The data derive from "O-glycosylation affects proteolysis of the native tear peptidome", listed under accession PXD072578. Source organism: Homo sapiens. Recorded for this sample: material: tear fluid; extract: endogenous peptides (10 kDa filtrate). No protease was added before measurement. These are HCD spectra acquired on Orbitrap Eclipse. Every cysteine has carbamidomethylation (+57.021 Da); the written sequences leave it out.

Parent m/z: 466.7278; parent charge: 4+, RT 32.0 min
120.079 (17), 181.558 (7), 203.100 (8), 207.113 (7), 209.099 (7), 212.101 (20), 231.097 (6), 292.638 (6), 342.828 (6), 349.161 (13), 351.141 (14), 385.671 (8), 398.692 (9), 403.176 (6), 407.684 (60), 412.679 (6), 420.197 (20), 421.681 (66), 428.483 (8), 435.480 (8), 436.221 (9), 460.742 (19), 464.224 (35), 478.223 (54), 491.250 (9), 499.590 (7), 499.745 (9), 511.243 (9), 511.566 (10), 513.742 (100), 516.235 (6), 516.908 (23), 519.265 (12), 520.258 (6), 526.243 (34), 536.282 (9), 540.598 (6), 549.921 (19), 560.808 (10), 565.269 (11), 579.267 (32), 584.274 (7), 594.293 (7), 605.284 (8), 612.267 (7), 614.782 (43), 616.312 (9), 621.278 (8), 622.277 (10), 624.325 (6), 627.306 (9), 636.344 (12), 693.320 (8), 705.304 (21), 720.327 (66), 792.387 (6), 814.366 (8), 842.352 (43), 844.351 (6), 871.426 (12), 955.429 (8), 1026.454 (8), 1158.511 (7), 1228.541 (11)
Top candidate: TEARSCHLAMAPNHAVV
Reliability: 0.99
Mods: only the fixed ones; Elemental formula: C77H126N26O24S2; Monoisotopic mass: 1862.8880 Da; Precursor error: -3.1 ppm; Cleavages seen: 10 of 16; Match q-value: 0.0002; Protein match: Lactotransferrin (LTF, P02788); Residues: 603-619; Precursor neutral mass: 1862.882 Da; Stretches of unproven order: T1-E2, A3-C6, P12-N13
What each peak is: 636.344 y6, 231.097 b2, 705.304 b6, 842.352 b7, 421.681 b7++, 955.429 b8, 478.223 b8++, 513.742 b9++, 342.828 b9+++, 579.267 b10++, 1228.541 b11, 614.782 b11++, 720.327 b13++, 526.243 b14+++, 549.921 b15+++, 412.679 b7-H2O++, 203.100 a2, 814.366 a7, 212.101 int PN, 349.161 int PNH, 420.197 int APNH, 519.265 int PNHAV